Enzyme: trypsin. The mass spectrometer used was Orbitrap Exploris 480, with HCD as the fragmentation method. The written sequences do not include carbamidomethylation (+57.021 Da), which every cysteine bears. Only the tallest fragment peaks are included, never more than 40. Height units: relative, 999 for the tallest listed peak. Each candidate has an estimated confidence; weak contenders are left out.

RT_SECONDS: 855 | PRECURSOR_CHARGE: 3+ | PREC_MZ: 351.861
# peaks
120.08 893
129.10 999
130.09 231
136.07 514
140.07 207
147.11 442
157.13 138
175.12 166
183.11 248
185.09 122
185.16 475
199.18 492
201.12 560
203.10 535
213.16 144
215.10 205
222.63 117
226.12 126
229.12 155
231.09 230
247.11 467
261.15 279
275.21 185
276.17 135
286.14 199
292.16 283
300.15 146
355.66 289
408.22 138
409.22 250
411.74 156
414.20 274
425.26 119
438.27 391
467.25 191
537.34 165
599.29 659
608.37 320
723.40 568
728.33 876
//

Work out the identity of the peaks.
y1 +R at 175.12, y2 +T at 276.17, y5 +GEH at 599.29, y5^2 at 300.15, y6 +E at 728.33, y7^2 +V at 414.20, y6-18^2 at 355.66, a2 at 199.18, int(VEG) at 286.14

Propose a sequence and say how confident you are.
ILVEGEHTR (very likely)
Further peaks fit a co-eluting peptide: TEVDAVYKK/3 at m/z 351.53, with y1 at 147.11, y2 at 275.21, y3 at 438.27, y4 at 537.34, y5 at 608.37, y6 at 723.40